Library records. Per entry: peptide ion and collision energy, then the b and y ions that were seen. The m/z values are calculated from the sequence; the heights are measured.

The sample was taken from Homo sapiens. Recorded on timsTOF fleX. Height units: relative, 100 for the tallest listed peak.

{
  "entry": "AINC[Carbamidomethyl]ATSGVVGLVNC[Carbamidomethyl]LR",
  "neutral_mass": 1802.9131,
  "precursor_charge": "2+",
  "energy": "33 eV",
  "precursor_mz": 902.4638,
  "MZ": [1274.688,1242.651,1173.641,1143.583,1086.609,1030.499,1029.587,973.477,930.519,874.409,831.451,774.429,718.319,661.345,631.287,562.277,530.239,459.202,448.234,299.171,288.203],
  "rel_int": [53,59,24,74,19,59,42,61,94,50,31,71,85,94,100,89,36,27,10,68,56],
  "assignment": ["y12","b13","y11","b12","y10","b11","y9","b10","y8","b9","y7","y6","b7","y5","b6","y4","b5","b4","y3","b3","y2"]
}

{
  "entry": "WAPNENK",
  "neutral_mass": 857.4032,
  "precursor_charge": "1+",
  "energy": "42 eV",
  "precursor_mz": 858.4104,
  "MZ": [712.305,672.331,601.294,598.262,390.198,261.156,258.124],
  "rel_int": [29,24,100,29,57,30,53],
  "assignment": ["b6","y6","y5","b5","y3","y2","b2"]
}

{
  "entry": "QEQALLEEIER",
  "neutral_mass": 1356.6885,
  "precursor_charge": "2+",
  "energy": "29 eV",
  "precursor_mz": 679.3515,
  "MZ": [1229.637,1183.584,1100.595,1054.542,972.536,901.499,812.415,788.415,675.331,570.288,546.288,457.204,417.246,386.167,304.162,258.108],
  "rel_int": [10,49,65,90,34,99,64,50,88,93,62,51,72,82,100,91],
  "assignment": ["y10","b10","y9","b9","y8","y7","b7","y6","y5","b5","y4","b4","y3","b3","y2","b2"]
}

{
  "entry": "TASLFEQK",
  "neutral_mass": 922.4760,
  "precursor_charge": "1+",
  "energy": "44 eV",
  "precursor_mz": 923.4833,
  "MZ": [777.378,751.398,664.366,649.319,551.282,520.277,404.214,373.208],
  "rel_int": [36,54,53,51,90,9,100,65],
  "assignment": ["b7","y6","y5","b6","y4","b5","y3","b4"]
}

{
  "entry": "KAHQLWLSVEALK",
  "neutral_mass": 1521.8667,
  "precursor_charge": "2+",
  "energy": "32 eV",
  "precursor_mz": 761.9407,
  "MZ": [1186.683,1063.605,945.540,877.504,764.420,759.461,646.377,460.277],
  "rel_int": [51,13,71,68,84,74,100,38],
  "assignment": ["y10","b9","y8","b7","b6","y7","y6","y4"]
}

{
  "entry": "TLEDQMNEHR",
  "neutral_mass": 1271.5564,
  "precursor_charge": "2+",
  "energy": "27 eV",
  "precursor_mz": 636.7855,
  "MZ": [1098.452,1058.432,929.389,814.362,718.308,686.304,587.267,555.263],
  "rel_int": [63,54,46,100,49,52,60,64],
  "assignment": ["b9","y8","y7","y6","b6","y5","b5","y4"]
}